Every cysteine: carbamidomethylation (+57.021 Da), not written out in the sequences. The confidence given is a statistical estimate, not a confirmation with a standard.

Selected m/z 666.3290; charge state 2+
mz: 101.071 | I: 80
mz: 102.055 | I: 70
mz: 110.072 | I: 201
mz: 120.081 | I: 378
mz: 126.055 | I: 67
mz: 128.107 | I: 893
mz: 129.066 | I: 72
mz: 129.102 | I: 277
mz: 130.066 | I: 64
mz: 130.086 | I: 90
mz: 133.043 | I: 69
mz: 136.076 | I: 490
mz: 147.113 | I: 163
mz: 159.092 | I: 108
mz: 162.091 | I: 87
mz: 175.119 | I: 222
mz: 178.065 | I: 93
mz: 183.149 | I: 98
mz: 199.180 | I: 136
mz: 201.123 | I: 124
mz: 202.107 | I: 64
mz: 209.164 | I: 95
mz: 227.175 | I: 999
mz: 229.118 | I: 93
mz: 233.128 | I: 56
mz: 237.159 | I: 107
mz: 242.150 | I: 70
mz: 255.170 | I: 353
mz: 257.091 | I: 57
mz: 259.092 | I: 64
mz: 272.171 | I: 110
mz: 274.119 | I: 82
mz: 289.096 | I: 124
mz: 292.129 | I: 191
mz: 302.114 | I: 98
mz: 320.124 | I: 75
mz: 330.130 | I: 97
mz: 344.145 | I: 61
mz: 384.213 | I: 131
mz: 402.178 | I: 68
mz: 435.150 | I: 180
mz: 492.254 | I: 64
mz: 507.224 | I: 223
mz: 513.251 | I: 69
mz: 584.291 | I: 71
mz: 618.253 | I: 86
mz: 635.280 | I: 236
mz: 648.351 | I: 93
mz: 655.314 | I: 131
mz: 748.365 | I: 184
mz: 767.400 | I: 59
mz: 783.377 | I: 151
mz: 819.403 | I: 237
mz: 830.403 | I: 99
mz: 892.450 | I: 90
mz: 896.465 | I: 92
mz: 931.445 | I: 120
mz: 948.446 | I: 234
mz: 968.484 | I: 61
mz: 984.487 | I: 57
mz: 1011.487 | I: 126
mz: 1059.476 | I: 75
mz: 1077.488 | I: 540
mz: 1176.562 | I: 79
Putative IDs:
#1 [+42.0106]-LVEEAIQCAEK	likely
Observed mass: 1330.643 Da
Interpreted peaks: y1 at 147.113, y4 at 507.224, y5 at 635.280, y6 at 748.365, y7 at 819.403, y8 at 948.446, y9 at 1077.488, y10 at 1176.562, b2 at 255.170, b3 at 384.213, b4 at 513.251, b5 at 584.291, y1-H2O at 129.102, y1-NH3 at 130.086, y5-NH3 at 618.253, y9-H2O at 1059.476, b2-H2O at 237.159, a1 at 128.107, a2 at 227.175, internal VE-CO at 201.123, internal VE at 229.118, internal IQ at 242.150, internal EE at 259.092, internal QC at 289.096, internal EEA at 330.130, internal IQC at 402.178, imm Q at 101.071, imm E at 102.055, imm C(cam) at 133.043

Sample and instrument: The biological material was derived from Mus musculus. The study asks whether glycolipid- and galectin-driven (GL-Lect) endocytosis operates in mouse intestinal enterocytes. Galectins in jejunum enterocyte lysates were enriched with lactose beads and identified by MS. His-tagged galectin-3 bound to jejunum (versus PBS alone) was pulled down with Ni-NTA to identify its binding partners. Sample details: strain: C57BL/6; material: jejunum enterocytes. Proteins were cut into peptides with trypsin. Frag. method: HCD.